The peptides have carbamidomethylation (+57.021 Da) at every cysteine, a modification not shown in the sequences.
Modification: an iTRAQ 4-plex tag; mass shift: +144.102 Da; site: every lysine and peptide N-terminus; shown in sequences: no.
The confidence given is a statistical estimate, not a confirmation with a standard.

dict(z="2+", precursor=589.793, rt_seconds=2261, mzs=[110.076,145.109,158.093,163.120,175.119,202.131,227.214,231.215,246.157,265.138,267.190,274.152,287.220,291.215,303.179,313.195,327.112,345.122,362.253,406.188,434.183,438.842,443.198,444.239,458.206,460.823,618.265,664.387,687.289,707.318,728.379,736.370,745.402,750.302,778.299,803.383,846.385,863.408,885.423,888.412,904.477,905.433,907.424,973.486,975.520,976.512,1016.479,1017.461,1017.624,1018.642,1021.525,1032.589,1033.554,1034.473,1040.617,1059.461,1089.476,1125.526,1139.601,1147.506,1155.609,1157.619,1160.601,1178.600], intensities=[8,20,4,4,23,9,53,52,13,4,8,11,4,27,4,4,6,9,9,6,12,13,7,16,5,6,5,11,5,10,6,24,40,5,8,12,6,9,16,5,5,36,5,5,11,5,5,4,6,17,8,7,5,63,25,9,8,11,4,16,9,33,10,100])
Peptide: ECPSCILR (prob. 0.99)
Modified residues: only the fixed ones
Molecular formula: C45[13C]3H83N14[15N]O15S2
Theoretical neutral mass: 1177.5705 Da
Intensity explained: 21%
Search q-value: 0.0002
Species: Neisseria gonorrhoeae
Peak identities:
- y6, 745.402
- y7, 905.433
- y1, 175.119
- tag ion, 145.109
- a1, 246.157
- b2, 434.183
- b1, 274.152
- b5, 778.299
- y6-NH3, 728.379
- a2, 406.188
- a5, 750.302
- y7-NH3, 888.412
- b4, 618.265
- y1-NH3, 158.093

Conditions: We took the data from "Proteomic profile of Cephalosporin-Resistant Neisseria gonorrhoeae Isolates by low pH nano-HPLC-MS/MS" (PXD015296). Origin (species): Neisseria gonorrhoeae. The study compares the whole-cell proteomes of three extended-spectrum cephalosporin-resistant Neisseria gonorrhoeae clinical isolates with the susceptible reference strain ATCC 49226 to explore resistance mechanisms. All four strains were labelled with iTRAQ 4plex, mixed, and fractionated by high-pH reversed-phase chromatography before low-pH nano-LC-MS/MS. Cells grown 20 h on GC agar, lysed in urea/SDS with sonication, reduced, alkylated, acetone-precipitated, trypsin-digested, iTRAQ 4plex labelled and pooled; high-pH RP fractionation into 12 fractions; nano-LC C18 on Q Exactive. Sample conditions: material: cells; medium: GC agar; time: 20 h growth; extract: whole-cell lysate, tryptic peptides; itraq channels: reference strain ATCC 49226 (114) and three cephalosporin-resistant clinical isolates (115, 116, 117). Proteins were subjected to digestion with trypsin. Measurements were performed with Q Exactive as the instrument.